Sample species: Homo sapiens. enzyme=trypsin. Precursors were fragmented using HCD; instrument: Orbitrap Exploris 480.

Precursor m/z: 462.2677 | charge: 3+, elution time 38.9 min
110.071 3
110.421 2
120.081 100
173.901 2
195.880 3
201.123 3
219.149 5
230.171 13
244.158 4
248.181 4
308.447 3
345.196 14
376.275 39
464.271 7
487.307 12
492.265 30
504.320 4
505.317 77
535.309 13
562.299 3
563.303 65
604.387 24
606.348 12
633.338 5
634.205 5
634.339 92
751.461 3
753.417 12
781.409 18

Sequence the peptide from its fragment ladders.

Neutral mass 1383.781 Da (precursor m/z 462.2677, 3+).

y fragments, read from the C-terminus, starting with one water and one proton (19.018):
y1 376.275: +357.257 = K(+229.16)
y2 505.317: +129.042 = E
y3 604.387: +99.070 = V
y4 751.461: +147.074 = F
Step from the last y ion to MH+: 633.33 = a gap, not read here

The b-ion series, read from the N-terminus, with a start of 1.007 (one proton):
b1 345.196: +344.189 = D with the terminal +229.16
b2 492.265: +147.069 = F
b3 563.303: +71.038 = A
b4 634.339: +71.036 = A
b5 781.409: +147.070 = F
The last b ion falls 585.37 short of MH+ minus water, which corresponds to a gap, not read here

Match = [TMT6plex]-DFAAFVEK[TMT6plex], mass (calc.) = 1383.780 Da.

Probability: 0.99
Fragment assignments: {"Imm-F": 120.081, "tag ion": 230.171, "y2-18^2": 244.158, "b1": 345.196, "y1": 376.275, "a2": 464.271, "y2-18": 487.307, "b2": 492.265, "y2": 505.317, "a3": 535.309, "b3": 563.303, "y3": 604.387, "a4": 606.348, "b4": 634.339, "y4": 751.461, "a5": 753.417, "b5": 781.409}